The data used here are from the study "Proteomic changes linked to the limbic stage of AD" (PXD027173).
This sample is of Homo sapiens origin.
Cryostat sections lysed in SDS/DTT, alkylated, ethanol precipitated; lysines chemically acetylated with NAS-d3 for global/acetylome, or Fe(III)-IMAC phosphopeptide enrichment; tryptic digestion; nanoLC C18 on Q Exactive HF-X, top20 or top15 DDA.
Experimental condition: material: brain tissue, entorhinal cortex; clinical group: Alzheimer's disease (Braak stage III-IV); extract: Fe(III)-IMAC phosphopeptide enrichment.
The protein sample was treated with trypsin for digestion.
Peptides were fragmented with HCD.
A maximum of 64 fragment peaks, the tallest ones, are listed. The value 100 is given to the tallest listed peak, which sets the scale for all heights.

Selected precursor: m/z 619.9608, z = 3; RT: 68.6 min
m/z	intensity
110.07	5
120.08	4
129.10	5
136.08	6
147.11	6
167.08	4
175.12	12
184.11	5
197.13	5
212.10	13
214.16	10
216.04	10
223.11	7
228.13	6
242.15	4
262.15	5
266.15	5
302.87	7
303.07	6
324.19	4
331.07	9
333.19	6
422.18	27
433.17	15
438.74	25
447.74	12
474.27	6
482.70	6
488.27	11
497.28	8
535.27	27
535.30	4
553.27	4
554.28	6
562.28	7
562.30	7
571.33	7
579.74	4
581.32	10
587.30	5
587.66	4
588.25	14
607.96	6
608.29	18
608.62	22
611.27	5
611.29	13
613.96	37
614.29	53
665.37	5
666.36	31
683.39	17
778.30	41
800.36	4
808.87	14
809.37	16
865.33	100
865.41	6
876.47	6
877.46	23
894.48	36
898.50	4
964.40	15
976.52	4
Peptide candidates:
1. QLVRGEPNVSY[Phospho]IC[Carbamidomethyl]SR [0.99]
Calculated mass: 1856.8604 Da; Mass error: +0.1 ppm; Intensity explained: 79%; Backbone bonds with an ion: 10 of 14; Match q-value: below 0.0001
Labelled peaks:
136.08 Y immonium
175.12 y1
184.11 internal PN-CO
212.10 internal PN
214.16 a2
216.04 Y(ph) immonium
242.15 b2
262.15 y2
303.07 internal SY[Phospho]-CO
324.19 b3-NH3
331.07 internal SY[Phospho]
333.19 b6-H2O²⁺
422.18 y3
433.17 y6²⁺
438.74 b8-H2O²⁺
447.74 b8²⁺
482.70 y7²⁺
488.27 b9-H2O²⁺
497.28 b9²⁺
535.27 y4
579.74 y9-NH3²⁺
587.30 precursor-H3PO4³⁺
588.25 y9²⁺
613.96 precursor-H2O³⁺
614.29 precursor-NH3³⁺
665.37 b6-H2O
666.36 b6-NH3
683.39 b6
778.30 y5
800.36 y13-NH3²⁺
808.87 y13²⁺
809.37 y13²⁺ isotope
865.33 y6
865.41 y14²⁺
876.47 b8-H2O
877.46 b8-NH3
894.48 b8
964.40 y7
976.52 b9-NH3